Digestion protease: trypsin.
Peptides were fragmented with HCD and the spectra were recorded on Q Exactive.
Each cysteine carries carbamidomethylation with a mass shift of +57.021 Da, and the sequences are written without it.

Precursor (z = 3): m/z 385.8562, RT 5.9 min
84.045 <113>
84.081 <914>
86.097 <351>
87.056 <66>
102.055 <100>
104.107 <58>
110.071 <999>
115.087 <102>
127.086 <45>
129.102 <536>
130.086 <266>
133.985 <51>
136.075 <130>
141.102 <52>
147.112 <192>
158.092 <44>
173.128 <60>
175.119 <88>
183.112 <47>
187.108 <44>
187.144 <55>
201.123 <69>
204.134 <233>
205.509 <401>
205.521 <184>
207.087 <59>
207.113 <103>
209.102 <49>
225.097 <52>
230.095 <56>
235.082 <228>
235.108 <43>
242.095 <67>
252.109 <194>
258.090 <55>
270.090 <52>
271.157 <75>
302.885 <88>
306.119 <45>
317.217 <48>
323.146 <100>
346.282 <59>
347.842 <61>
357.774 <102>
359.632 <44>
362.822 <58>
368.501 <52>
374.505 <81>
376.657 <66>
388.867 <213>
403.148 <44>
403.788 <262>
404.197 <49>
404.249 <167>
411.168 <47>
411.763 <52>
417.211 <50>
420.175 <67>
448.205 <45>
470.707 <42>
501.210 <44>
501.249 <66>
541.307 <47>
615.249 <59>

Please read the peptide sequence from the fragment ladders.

The precursor at m/z 385.8562, charge 3+, has a neutral mass of 1154.547 Da.

The y-ion series, read from the C-terminus, with a start of 19.018 (water plus a proton):
y1 147.112: +128.094 = K
y2 204.134: +57.022 = G
y3 317.217: +113.083 = L/I
y4 404.249: +87.032 = S
y5 541.307: +137.058 = H
Taking the last y ion from MH+ leaves 614.25 = unidentified residues

With a proton (1.007) as the starting point, the b ladder from the N-terminus reads:
b2 252.109: +251.102 = a gap consistent with H + N
b3 323.146: +71.037 = A
b5 615.249: +292.103 = a gap consistent with E + Y

From these steps alone: [251.102]A[292.103]HSLGK. L stands for leucine or isoleucine, which have the same mass.

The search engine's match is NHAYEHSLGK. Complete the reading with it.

251.102 = NH (calculated 251.102)
292.103 = YE (calculated 292.106)
The peptide's calculated mass is 1154.547 Da.

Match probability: 0.99
Peak assignments: 84.045 -> Imm-E-18, 84.081 -> Imm-K-17, 86.097 -> Imm-L/I, 87.056 -> a1, 102.055 -> Imm-E, 110.071 -> Imm-H, 129.102 -> y1-18, 130.086 -> y1-17, 136.075 -> Imm-Y, 147.112 -> y1, 173.128 -> internal SL-28, 183.112 -> internal SL-18, 187.108 -> y2-17, 201.123 -> internal SL, 204.134 -> y2, 207.087 -> internal HS-18, 207.113 -> internal AY-28, 209.102 -> internal HA, 225.097 -> internal HS, 235.082 -> b2-17, 235.108 -> internal AY, 252.109 -> b2, 271.157 -> y5^2, 306.119 -> b3-17, 317.217 -> y3, 323.146 -> b3, 347.842 -> y9^3, 376.657 -> b6^2, 404.249 -> y4, 411.168 -> b7-18^2, 417.211 -> y7^2, 420.175 -> b7^2, 501.210 -> internal HAYE, 541.307 -> y5, 615.249 -> b5